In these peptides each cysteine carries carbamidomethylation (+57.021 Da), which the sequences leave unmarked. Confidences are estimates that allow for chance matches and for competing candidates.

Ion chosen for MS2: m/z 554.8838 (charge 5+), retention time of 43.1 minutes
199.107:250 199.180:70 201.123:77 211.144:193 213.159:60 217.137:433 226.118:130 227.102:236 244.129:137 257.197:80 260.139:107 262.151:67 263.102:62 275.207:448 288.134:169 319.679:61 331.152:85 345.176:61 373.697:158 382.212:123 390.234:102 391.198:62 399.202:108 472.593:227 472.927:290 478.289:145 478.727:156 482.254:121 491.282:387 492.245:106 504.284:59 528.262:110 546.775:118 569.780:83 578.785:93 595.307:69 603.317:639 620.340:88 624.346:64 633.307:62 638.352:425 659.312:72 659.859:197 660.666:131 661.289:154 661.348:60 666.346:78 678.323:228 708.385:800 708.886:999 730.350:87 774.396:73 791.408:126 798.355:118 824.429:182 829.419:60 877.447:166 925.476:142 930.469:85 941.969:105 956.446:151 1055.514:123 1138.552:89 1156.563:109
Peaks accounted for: 257.197 (y2-H2O), 260.139 (a2), 275.207 (y2), 288.134 (b2), 319.679 (y5++), 331.152 (b5-NH3++), 345.176 (TDK internal), 390.234 (y3), 391.198 (KFD internal), 399.202 (b3-NH3), 491.282 (y4), 492.245 (TKFD internal), 504.284 (KFDL internal), 620.340 (y5-H2O), 638.352 (y5), 659.312 (PEFER internal), 660.666 (y16+++), 661.348 (y11++), 678.323 (b5), 791.408 (b6), 824.429 (y6), 877.447 (y14++), 925.476 (y7), 941.969 (y15++)
Top candidate: WTKFDLPEFERPEAVTWFTDKK
ID confidence: confident, 99%
Mods: none | Chemical formula: C132H188N30O36 | Error: +0.9 ppm | Explained intensity: 33% | Cleavages seen: 12 of 21 | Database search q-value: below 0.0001 | Protein match: Glutaredoxin 2 (grxB, B6EH64) | Position in protein: 106-127 | Order taken from the database: W1-T2, K3-D5, F9-R11, P12-V15

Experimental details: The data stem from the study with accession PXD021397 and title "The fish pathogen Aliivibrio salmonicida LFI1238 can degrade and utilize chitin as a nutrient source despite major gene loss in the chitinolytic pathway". Organism: Aliivibrio salmonicida LFI1238. Conditions of this sample: strain: LFI1238; medium: minimal medium with 1% beta-chitin as sole carbon source; time: mid-exponential phase. Proteolysis: trypsin. Instrument: Q Exactive (fragmentation by HCD).